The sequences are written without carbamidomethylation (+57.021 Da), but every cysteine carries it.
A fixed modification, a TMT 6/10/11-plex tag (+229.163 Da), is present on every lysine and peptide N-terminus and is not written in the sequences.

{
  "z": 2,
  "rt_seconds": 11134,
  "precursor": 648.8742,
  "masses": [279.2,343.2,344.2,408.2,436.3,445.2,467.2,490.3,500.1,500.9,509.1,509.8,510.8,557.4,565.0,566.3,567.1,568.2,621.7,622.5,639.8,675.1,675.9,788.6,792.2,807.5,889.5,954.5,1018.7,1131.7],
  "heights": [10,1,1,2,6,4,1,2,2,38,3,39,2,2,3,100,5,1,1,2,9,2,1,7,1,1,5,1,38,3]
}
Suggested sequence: LFGQLTELF
Est. probability: 99%
Other contenders: nothing close
Molecular formula: C60[13C]4H98N11[15N]O16
Monoisotopic mass: 1295.7328 Da
Precursor mass error: +0.8 ppm
Matched intensity: 27%
Backbone bonds with an ion: 6 of 8
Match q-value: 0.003
Protein's organism: Paratrimastix pyriformis
Measured neutral mass: 1295.734 Da
Cleavage: one end was not made by the enzyme
Order not shown by the fragments: G3-L5
Fragment ions:
b7	1018.7
y2	279.2
p-18(2+)	639.8
b5	788.6
b6	889.5
y4	509.1
b8	1131.7
b2	490.3
y3	408.2
b1	343.2

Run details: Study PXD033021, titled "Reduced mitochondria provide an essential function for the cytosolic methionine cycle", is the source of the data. This sample is of Paratrimastix pyriformis origin. Recorded for this sample: material: cells; tmt channels: differential centrifugation subcellular fractions (LOPIT). Digest: trypsin. MS2 spectra: CID, acquired on Orbitrap Fusion. Low-resolution MS/MS; allow 0.5 m/z on fragment masses.